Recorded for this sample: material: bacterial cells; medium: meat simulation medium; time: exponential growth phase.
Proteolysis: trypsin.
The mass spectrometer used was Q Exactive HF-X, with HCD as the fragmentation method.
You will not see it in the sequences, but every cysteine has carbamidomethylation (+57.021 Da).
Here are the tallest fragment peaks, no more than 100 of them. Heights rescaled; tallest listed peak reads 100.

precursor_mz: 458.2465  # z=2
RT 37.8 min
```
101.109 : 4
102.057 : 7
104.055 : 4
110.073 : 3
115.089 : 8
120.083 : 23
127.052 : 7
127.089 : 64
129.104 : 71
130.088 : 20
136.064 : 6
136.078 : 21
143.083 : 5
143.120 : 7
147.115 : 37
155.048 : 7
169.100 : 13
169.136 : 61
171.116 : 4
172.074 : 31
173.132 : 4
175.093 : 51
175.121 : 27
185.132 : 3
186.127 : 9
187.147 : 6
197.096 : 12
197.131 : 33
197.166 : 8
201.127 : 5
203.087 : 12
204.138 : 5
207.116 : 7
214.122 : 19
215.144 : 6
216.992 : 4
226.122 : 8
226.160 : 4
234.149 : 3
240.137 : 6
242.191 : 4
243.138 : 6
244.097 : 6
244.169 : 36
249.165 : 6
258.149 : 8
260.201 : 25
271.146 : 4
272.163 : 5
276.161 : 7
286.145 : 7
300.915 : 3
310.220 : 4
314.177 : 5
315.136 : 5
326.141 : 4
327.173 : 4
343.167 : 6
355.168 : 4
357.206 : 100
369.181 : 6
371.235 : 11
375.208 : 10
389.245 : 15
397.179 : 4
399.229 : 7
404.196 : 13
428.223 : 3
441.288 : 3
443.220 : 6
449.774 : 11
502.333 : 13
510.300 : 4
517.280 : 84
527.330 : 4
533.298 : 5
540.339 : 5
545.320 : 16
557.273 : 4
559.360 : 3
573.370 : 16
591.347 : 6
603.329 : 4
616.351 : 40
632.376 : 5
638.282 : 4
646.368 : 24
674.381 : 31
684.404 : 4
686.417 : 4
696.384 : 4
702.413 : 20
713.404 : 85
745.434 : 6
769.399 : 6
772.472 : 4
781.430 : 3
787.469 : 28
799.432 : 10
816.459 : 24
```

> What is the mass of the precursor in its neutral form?
914.478 Da [(m/z − 1.00728) × 2].

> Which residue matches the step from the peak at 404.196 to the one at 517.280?
With a residue mass of 113.084, leucine or isoleucine (L/I) matches the gap of 113.084.

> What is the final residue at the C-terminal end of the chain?
Arginine, i.e. R.

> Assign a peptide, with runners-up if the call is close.
1. AMPVLNDR (confidence 98%)

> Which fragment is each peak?
| m/z | ion |
|---|---|
| 104.055 | Imm-M |
| 175.093 | a2 |
| 175.121 | y1 |
| 203.087 | b2 |
| 357.206 | y6^2+ |
| 404.196 | y3 |
| 517.280 | y4 |
| 616.351 | y5 |
| 696.384 | y6-NH3 |
| 713.404 | y6 |
Likely also present: VNEALEIK, charge 2, m/z 458.27; its peaks: y1 147.115, b2 214.122, y2 260.201, b3 343.167, y3 389.245, y4 502.333, y5 573.370, y6 702.413, y7 816.459